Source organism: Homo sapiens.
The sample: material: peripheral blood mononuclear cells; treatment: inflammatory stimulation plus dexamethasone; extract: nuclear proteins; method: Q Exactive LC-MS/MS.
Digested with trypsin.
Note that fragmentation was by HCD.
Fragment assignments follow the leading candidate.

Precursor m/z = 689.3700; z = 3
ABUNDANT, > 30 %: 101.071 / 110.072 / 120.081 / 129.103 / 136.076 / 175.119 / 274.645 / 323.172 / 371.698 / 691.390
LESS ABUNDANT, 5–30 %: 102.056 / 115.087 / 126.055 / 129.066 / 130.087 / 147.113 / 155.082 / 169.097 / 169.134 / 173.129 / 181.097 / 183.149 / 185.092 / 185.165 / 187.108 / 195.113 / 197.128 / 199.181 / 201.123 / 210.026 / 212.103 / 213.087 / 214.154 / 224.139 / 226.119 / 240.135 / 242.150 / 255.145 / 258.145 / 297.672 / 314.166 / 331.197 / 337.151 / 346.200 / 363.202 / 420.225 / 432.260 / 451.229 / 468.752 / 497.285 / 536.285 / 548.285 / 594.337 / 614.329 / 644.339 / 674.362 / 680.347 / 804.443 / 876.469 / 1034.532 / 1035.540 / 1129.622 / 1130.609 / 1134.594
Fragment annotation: 101.07 (a1), 175.12 (y1), 226.12 (b2), 240.14 (internal PAA), 255.15 (y2-NH3), 297.67 (y6^2+), 323.17 (internal PQP), 337.15 (b3-NH3), 346.20 (y7^2+), 363.20 (internal PPPA), 420.23 (internal PQPP), 451.23 (b4), 497.29 (y5), 536.29 (internal PPAAAQ), 548.29 (b5), 594.34 (y6), 614.33 (internal PQPPPP), 674.36 (y7-NH3), 691.39 (y7), 1129.62 (y12)
ID: QPQPPPPPPPAAAQPPPGAPR as its M+1 isotope, 70%; alternatively QPQPPPPPPPAAAQ(deam)PPPGAPR, 20%
Species: Homo sapiens